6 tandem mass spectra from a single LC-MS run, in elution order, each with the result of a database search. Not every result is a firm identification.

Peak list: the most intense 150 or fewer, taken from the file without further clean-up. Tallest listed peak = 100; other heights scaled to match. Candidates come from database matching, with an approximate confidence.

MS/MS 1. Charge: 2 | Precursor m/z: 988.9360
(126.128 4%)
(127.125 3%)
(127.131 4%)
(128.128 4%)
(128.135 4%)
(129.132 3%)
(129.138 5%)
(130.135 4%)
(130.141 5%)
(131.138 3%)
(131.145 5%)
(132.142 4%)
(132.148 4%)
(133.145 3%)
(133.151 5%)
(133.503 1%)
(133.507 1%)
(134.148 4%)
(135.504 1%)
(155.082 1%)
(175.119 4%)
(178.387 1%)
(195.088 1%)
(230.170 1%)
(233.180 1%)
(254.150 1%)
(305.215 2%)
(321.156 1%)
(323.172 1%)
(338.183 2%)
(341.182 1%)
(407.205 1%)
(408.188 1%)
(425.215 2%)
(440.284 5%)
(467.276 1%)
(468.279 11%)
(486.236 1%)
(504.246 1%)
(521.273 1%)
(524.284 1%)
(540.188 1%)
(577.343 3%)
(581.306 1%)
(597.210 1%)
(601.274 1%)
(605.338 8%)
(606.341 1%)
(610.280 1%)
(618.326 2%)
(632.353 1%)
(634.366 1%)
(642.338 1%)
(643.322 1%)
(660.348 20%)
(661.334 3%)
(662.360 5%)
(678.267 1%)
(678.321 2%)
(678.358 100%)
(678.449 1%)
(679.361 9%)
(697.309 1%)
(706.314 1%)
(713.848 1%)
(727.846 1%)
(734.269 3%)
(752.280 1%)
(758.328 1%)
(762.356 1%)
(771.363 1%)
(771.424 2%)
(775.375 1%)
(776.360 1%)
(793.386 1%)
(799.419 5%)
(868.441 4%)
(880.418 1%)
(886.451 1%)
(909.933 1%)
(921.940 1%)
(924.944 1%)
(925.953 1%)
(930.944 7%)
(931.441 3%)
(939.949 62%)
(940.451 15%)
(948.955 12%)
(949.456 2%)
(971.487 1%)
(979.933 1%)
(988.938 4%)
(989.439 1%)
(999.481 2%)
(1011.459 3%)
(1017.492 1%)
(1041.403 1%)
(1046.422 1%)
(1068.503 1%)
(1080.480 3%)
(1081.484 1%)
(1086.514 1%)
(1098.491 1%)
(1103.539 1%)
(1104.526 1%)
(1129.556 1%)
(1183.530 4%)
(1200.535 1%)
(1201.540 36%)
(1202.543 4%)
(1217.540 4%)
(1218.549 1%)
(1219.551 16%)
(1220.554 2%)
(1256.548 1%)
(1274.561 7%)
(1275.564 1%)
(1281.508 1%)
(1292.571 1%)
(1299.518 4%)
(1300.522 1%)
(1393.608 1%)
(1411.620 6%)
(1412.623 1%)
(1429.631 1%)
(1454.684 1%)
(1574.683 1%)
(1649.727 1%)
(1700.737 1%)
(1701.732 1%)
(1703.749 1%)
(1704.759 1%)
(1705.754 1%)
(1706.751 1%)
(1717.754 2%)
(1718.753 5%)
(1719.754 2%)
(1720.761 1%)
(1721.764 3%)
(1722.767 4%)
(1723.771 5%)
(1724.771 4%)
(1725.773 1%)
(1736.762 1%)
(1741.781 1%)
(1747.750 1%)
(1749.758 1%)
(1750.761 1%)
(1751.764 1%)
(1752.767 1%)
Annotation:
175.12: y1
338.18: y2
425.22: y3
524.28: y4
581.31: y5
678.36: y6
793.39: y7
880.42: y8
1011.46: y9
468.28: b1
605.34: b2
662.36: b3
799.42: b4
1299.52: b8
321.16: y2-NH3
407.21: y3-H2O
408.19: y3-NH3
660.35: y6-H2O
661.33: y6-NH3
775.38: y7-H2O
776.36: y7-NH3
1080.48: y10-H3PO4
1217.54: y11-H3PO4
1274.56: y12-H3PO4
1411.62: y13-H3PO4
706.31: y13-H3PO4++
868.44: b5-H3PO4
999.48: b6-H3PO4
1086.51: b7-H3PO4
1201.54: b8-H3PO4
1281.51: b8-H2O
601.27: b8-H3PO4++
1454.68: b11-H3PO4
727.85: b11-H3PO4++
771.36: b12-H3PO4++
440.28: a1
577.34: a2
634.37: a3
771.42: a4
939.95: prec-H3PO4++
979.93: prec-H2O++
988.94: prec++
155.08: int(PG)
195.09: int(HG)
254.15: int(PGV)
341.18: int(PGVS)
504.25: int(PGVSY)
305.22: intact tag
126.13: reporter
127.13: reporter
127.13: reporter
128.13: reporter
128.14: reporter
129.13: reporter
129.14: reporter
130.14: reporter
130.14: reporter
131.14: reporter
131.15: reporter
132.14: reporter
132.15: reporter
133.15: reporter
133.15: reporter
134.15: reporter
606.34: b2 isotope
679.36: y6 isotope
940.45: prec-H3PO4++ isotope
989.44: prec++ isotope
1081.48: y10-H3PO4 isotope
1202.54: b8-H3PO4 isotope
1218.55: y11-H3PO4 isotope
1275.56: y12-H3PO4 isotope
1300.52: b8 isotope
1412.62: y13-H3PO4 isotope
Putative peptide: [+304.2071]-YHGHS[+79.9663]MSDPGVSYR, very high
Precursor error: +0.1 ppm | Share of listed intensity explained: 78% | Observed mass: 1975.857 Da

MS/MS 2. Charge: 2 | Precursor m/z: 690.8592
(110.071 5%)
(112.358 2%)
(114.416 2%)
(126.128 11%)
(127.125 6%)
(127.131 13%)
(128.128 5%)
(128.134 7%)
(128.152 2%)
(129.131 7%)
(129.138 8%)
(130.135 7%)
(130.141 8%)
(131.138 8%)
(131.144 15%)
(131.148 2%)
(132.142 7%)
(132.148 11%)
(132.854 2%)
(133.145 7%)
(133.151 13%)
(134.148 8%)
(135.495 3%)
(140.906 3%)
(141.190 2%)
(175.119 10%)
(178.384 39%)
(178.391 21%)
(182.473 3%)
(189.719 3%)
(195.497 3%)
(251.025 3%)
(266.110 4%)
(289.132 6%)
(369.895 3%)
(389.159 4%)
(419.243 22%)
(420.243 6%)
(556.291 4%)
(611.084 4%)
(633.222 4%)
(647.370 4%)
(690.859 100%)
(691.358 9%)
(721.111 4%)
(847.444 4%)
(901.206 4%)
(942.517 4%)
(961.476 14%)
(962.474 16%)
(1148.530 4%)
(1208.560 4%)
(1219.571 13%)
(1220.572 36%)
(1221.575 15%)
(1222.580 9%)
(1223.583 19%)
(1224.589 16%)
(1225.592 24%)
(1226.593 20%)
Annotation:
175.12: y1
419.24: y3
961.48: y8
647.37: b3
847.44: b5
962.47: b6
289.13: y2-NH3
690.86: prec++
126.13: reporter
127.13: reporter
127.13: reporter
128.13: reporter
128.13: reporter
129.13: reporter
129.14: reporter
130.14: reporter
130.14: reporter
131.14: reporter
131.14: reporter
131.15: reporter
132.14: reporter
132.15: reporter
133.15: reporter
133.15: reporter
134.15: reporter
420.24: y3 isotope
691.36: prec++ isotope
Putative peptide: [+304.2071]-DNLAEDIMR, high
Precursor error: -0.1 ppm | Share of listed intensity explained: 54% | Observed mass: 1379.704 Da

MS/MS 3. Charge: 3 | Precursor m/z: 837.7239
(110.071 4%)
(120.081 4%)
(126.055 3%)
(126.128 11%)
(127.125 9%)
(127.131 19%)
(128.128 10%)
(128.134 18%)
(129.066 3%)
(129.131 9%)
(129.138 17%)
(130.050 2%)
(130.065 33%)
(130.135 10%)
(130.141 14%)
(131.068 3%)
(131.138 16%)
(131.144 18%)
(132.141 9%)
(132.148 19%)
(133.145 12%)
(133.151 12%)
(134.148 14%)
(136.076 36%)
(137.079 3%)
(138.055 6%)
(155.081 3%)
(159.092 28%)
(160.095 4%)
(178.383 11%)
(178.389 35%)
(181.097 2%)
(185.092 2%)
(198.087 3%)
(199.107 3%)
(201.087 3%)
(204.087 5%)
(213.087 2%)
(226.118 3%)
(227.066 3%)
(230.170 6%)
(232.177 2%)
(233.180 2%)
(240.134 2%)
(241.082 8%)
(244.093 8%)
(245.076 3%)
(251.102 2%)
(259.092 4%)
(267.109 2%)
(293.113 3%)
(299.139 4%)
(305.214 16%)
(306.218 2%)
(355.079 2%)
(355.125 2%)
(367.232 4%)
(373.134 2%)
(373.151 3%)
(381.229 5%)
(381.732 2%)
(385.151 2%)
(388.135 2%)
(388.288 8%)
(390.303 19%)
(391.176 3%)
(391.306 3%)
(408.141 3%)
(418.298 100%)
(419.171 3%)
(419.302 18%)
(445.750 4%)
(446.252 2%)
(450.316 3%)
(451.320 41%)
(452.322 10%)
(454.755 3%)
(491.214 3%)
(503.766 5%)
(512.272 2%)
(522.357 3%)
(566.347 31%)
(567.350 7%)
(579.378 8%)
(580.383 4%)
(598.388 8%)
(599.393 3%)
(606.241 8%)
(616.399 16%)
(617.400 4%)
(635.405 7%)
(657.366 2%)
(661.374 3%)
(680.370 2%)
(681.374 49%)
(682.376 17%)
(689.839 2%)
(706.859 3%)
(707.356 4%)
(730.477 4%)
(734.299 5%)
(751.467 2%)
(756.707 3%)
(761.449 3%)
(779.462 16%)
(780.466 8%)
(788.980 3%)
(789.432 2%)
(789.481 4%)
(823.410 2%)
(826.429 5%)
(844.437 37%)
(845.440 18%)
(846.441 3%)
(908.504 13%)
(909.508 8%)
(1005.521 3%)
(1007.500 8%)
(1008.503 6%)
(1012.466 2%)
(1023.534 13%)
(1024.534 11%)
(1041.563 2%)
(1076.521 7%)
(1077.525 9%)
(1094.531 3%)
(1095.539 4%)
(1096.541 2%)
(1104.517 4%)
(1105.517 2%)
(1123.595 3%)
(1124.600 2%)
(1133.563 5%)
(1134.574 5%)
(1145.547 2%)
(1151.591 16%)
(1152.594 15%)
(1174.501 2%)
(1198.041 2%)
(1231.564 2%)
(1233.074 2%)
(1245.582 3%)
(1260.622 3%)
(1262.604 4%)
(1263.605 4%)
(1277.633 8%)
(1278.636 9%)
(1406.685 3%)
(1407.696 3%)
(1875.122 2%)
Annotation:
451.32: y1
566.35: y2
681.37: y3
844.44: y4
1007.50: y5
1174.50: y6
418.30: b1
616.40: b3
779.46: b4
908.50: b5
1023.53: b6
1151.59: b7
826.43: y4-H2O
1076.52: y6-H3PO4
1262.60: y7-H3PO4
598.39: b3-H2O
761.45: b4-H2O
1005.52: b6-H2O
1406.69: b9-H3PO4
390.30: a1
751.47: a4
1123.60: a7
181.10: int(PT-H2O)
199.11: int(PT)
227.07: int(ED-H2O)
244.09: int(DQ)
245.08: int(ED)
293.11: int(YE)
355.13: int(EDQ-H2O)
373.13: int(EDQ)
408.14: int(YED)
491.21: int(PTYE)
606.24: int(PTYED)
734.30: int(PTYEDQ)
136.08: imm. Y
159.09: imm. W
305.21: intact tag
126.13: reporter
127.13: reporter
127.13: reporter
128.13: reporter
128.13: reporter
129.13: reporter
129.14: reporter
130.14: reporter
130.14: reporter
131.14: reporter
131.14: reporter
132.14: reporter
132.15: reporter
133.15: reporter
133.15: reporter
134.15: reporter
137.08: imm. Y isotope
160.10: imm. W isotope
306.22: intact tag isotope
391.31: a1 isotope
419.30: b1 isotope
452.32: y1 isotope
567.35: y2 isotope
599.39: b3-H2O isotope
617.40: b3 isotope
682.38: y3 isotope
780.47: b4 isotope
845.44: y4 isotope
846.44: y4 2nd isotope
909.51: b5 isotope
1008.50: y5 isotope
1024.53: b6 isotope
1077.53: y6-H3PO4 isotope
1124.60: a7 isotope
1152.59: b7 isotope
1263.61: y7-H3PO4 isotope
1407.70: b9-H3PO4 isotope
Putative peptide: [+304.2071]-IPTYEDQWS[+79.9663]YYDDK[+304.2071], very high
Precursor error: -1.6 ppm | Share of listed intensity explained: 73% | Observed mass: 2510.150 Da

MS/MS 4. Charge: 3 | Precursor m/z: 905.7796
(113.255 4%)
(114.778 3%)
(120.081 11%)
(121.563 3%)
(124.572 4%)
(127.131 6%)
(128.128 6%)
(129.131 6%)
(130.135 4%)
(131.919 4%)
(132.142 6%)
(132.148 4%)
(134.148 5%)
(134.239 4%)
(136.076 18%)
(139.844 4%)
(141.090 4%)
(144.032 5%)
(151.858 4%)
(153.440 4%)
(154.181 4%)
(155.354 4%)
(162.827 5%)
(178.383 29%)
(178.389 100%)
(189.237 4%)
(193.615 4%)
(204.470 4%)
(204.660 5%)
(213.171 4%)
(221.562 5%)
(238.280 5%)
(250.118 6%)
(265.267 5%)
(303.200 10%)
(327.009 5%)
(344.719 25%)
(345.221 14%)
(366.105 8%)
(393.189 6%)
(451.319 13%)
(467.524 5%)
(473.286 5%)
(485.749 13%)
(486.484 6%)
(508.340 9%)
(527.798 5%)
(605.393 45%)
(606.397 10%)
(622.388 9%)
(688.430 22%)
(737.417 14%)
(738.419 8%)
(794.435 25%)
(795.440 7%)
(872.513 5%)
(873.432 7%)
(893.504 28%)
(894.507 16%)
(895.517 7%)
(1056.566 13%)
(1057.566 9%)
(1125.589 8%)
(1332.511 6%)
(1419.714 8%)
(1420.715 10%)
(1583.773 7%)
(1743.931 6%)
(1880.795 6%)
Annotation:
451.32: y1
508.34: y2
605.39: y3
303.20: y3++
873.43: y5
485.75: y6++
622.39: b3
737.42: b4
794.44: b5
893.50: b6
1056.57: b7
1419.71: b10
688.43: y4-H3PO4
344.72: y4-H3PO4++
872.51: y6-H3PO4
1125.59: b8-H2O
366.11: int(PST[+79.9663])
120.08: imm. F
136.08: imm. Y
127.13: reporter
128.13: reporter
129.13: reporter
130.14: reporter
132.14: reporter
132.15: reporter
134.15: reporter
345.22: y4-H3PO4++ isotope
606.40: y3 isotope
738.42: b4 isotope
795.44: b5 isotope
894.51: b6 isotope
895.52: b6 2nd isotope
1057.57: b7 isotope
1420.72: b10 isotope
Putative peptide: [+304.2071]-GFLDGVYSFEYYPST[+79.9663]PGK[+304.2071], high
Precursor error: +0.1 ppm | Share of listed intensity explained: 59% | Observed mass: 2714.317 Da

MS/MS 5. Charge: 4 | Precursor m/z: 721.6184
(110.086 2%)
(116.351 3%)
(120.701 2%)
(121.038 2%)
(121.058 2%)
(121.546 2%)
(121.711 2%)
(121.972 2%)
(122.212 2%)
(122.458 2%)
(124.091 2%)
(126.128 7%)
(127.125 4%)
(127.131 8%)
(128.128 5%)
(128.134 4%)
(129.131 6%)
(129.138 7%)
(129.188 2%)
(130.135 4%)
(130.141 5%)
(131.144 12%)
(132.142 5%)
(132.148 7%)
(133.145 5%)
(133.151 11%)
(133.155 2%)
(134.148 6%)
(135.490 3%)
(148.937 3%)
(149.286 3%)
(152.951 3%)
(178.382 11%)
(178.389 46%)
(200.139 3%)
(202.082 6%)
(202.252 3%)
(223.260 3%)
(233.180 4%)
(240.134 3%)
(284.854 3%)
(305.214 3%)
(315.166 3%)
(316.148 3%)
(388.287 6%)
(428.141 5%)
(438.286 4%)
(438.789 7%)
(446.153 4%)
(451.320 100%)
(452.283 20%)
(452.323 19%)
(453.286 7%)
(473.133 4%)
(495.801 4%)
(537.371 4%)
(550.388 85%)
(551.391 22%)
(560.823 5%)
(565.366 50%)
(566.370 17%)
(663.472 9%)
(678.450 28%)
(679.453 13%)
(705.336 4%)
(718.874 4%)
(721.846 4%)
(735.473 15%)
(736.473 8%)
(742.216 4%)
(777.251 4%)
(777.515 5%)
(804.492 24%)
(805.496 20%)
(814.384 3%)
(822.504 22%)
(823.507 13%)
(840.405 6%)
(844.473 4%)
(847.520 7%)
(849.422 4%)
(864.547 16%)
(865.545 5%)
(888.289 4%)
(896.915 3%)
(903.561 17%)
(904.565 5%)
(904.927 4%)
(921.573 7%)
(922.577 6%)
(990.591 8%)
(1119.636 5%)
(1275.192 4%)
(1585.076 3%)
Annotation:
451.32: y1
550.39: y2
663.47: y3
777.52: y4
864.55: y5
452.28: b1
565.37: b2
678.45: b3
735.47: b4
822.50: b5
921.57: b6
847.52: y5-NH3
804.49: b5-H2O
903.56: b6-H2O
990.59: b7-H3PO4
1119.64: b8-H3PO4
537.37: a2
202.08: int(NS)
315.17: int(ISN)
446.15: int(EDNS)
305.21: intact tag
126.13: reporter
127.13: reporter
127.13: reporter
128.13: reporter
128.13: reporter
129.13: reporter
129.14: reporter
130.14: reporter
130.14: reporter
131.14: reporter
132.14: reporter
132.15: reporter
133.15: reporter
133.15: reporter
133.16: reporter
134.15: reporter
452.32: y1 isotope
453.29: b1 isotope
551.39: y2 isotope
566.37: b2 isotope
679.45: b3 isotope
736.47: b4 isotope
805.50: b5-H2O isotope
823.51: b5 isotope
865.55: y5 isotope
904.57: b6-H2O isotope
922.58: b6 isotope
Putative peptide: [+304.2071]-FIIGSVS[+79.9663]EDNSEDEISNLVK[+304.2071], high or [+304.2071]-FIIGSVSEDNS[+79.9663]EDEISNLVK[+304.2071], very low
Precursor error: -0.1 ppm | Share of listed intensity explained: 76% | Observed mass: 2882.444 Da

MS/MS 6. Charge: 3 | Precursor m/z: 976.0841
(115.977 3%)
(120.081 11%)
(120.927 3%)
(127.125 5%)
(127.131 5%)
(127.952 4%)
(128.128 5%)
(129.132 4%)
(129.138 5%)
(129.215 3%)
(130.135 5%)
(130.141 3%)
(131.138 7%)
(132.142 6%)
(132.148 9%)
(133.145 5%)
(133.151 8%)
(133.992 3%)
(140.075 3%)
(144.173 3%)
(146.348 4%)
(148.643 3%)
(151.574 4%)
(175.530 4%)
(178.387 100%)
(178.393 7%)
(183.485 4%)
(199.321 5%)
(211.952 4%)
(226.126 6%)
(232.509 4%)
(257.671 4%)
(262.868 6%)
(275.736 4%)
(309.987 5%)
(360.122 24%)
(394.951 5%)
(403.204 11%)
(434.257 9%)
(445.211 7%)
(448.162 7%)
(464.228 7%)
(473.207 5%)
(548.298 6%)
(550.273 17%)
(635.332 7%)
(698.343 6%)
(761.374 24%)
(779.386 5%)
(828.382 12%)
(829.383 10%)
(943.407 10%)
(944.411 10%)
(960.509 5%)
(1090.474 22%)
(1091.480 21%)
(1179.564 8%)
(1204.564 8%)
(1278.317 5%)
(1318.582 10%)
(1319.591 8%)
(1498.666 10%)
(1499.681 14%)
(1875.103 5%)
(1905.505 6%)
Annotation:
403.20: y5
550.27: y6
828.38: y8
943.41: y9
1090.47: y10
1318.58: y12
434.26: b1
548.30: b3
635.33: b4
779.39: b6
1498.67: y14-CH4SO
761.37: b6-H2O
1179.56: b10-H2O
360.12: int(PM[+15.9949]D)
473.21: int(PM[+15.9949]DI)
120.08: imm. F
127.13: reporter
127.13: reporter
128.13: reporter
129.13: reporter
129.14: reporter
130.14: reporter
130.14: reporter
131.14: reporter
132.14: reporter
132.15: reporter
133.15: reporter
133.15: reporter
829.38: y8 isotope
944.41: y9 isotope
1091.48: y10 isotope
1319.59: y12 isotope
1499.68: y14-CH4SO isotope
Putative peptide: [+304.2071]-EGGSGSPSFSS[+79.9663]PM[+15.9949]DIFDMFFGGGGR, low or [+304.2071]-EGGSGSPS[+79.9663]FSSPM[+15.9949]DIFDMFFGGGGR, very low or [+304.2071]-EGGSGSPSFS[+79.9663]SPM[+15.9949]DIFDMFFGGGGR, very low or [+304.2071]-EGGSGS[+79.9663]PSFSSPM[+15.9949]DIFDMFFGGGGR, very low
Observed mass: 2925.230 Da

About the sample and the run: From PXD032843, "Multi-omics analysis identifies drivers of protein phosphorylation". The sample is from Mus musculus. Conditions of this sample: strain: Collaborative Cross strains (mixed in multiplex); material: kidney; treatment: fasted 6 hours; extract: Fe-NTA phosphopeptide enrichment; multiplexed samples: male and female mice of 58 Collaborative Cross strains plus pooled reference. The protein sample was treated with trypsin for digestion. Precursors were fragmented using HCD.